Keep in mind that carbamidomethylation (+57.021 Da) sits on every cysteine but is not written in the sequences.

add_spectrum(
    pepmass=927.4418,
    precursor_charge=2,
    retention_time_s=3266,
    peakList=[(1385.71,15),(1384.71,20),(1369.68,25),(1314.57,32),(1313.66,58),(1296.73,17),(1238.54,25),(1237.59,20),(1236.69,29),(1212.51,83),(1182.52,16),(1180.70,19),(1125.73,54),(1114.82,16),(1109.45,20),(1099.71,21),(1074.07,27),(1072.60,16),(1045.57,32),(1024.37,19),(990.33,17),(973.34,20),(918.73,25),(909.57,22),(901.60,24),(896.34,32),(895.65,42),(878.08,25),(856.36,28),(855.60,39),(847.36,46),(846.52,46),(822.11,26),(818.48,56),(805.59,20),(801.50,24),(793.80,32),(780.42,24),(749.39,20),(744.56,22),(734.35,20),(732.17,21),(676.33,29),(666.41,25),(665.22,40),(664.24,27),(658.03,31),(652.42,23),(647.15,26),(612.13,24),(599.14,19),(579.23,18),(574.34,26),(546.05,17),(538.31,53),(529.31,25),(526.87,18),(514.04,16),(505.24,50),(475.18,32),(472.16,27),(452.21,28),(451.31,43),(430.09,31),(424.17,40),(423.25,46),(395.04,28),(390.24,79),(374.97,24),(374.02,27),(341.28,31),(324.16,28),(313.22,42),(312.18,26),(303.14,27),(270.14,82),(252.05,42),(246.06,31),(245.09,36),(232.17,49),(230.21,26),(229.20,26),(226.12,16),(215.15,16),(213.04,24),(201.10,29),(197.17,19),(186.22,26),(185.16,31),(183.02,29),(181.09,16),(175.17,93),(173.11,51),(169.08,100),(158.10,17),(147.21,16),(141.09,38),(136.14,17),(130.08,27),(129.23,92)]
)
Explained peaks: 175.17: y1; 451.31: y3; 665.22: y5; 780.42: y6; 895.65: y7; 1024.37: y8; 1125.73: y9; 1212.51: y10; 1313.66: y11; 1384.71: y12; 878.08: y16^2; 201.10: b2; 158.10: y1-17; 183.02: b2-18; 173.11: a2; 270.14: a3; 918.73: precursor-18^2; 136.14: imm(Y); 1314.57: y11 iso1
Top candidate: VTPATATSTEDDVDYLR
Confidence: 99%
Modifications: none; Theoretical neutral mass: 1852.8691 Da; Matched intensity: 25%; Cleavages seen: 12 of 16; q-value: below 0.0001; Precursor neutral mass: 1852.869 Da

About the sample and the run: Species: Mycolicibacterium smegmatis. The sample: material: whole cells; medium: Middlebrook 7H9; time: mid-exponential phase (OD600 0.8); genotype: nagA deletion mutant. Enzyme used for proteolysis: trypsin. Tandem mass spectra were obtained on Orbitrap Fusion. Low-resolution MS/MS; allow 0.5 m/z on fragment masses.